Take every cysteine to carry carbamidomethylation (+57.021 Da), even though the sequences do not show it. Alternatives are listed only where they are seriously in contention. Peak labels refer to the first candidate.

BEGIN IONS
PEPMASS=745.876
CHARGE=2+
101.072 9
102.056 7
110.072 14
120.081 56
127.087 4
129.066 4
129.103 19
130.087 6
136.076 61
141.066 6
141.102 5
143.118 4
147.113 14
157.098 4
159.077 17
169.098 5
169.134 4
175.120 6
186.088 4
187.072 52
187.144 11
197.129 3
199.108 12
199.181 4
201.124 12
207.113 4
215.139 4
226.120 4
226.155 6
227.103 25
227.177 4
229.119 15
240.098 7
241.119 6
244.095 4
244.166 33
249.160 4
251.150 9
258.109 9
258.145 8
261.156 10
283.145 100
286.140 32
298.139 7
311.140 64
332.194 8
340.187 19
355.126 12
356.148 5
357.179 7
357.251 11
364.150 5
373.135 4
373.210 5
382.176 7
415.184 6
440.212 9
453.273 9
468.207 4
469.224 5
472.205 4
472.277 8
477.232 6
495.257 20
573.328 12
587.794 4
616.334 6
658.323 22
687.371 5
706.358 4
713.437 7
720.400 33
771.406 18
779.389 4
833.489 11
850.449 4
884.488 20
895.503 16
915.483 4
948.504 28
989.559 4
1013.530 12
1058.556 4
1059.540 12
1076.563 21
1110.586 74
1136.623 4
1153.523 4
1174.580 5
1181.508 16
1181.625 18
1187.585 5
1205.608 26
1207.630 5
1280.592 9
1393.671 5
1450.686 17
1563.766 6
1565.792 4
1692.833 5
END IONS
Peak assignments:
147.11 → y1
244.17 → y2
357.25 → y3
472.28 → y4
573.33 → y5
720.40 → y6
948.50 → y8
1076.56 → y9
1205.61 → y10
187.07 → b2
286.14 → b3
415.18 → b4
129.10 → y1-H2O
130.09 → y1-NH3
226.16 → y2-H2O
1058.56 → y9-H2O
1059.54 → y9-NH3
159.08 → a2
258.15 → a3
355.13 → internal EQD-H2O
357.18 → internal VEQ
364.15 → internal FTD
373.14 → internal EQD
472.21 → internal VEQD
477.23 → internal DIFT
101.07 → Q immonium
102.06 → E immonium
120.08 → F immonium
Peptide: DAVEQDIFTDLPK
Confidence in the match: very high
Other possibilities: none in contention
Calculated monoisotopic mass: 1489.7300 Da
Bonds covered: 10 of 12
From protein: MIF4G domain-containing protein (Tb08.29H22.940, Q57VY5)
Taxon: Trypanosoma brucei
Order not shown by the fragments: D1-A2, D6-I7

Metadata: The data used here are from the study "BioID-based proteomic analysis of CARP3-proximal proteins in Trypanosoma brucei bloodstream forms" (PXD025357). The material is from Trypanosoma brucei. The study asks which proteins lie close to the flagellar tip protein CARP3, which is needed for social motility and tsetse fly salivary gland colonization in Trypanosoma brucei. Recorded for this sample: material: cells; time: bloodstream form. The enzyme used for digestion was trypsin. Mass spectrometer used: Q Exactive. Peaks come from MaxQuant's processed lists, in which most multiply charged fragments are given as 1+.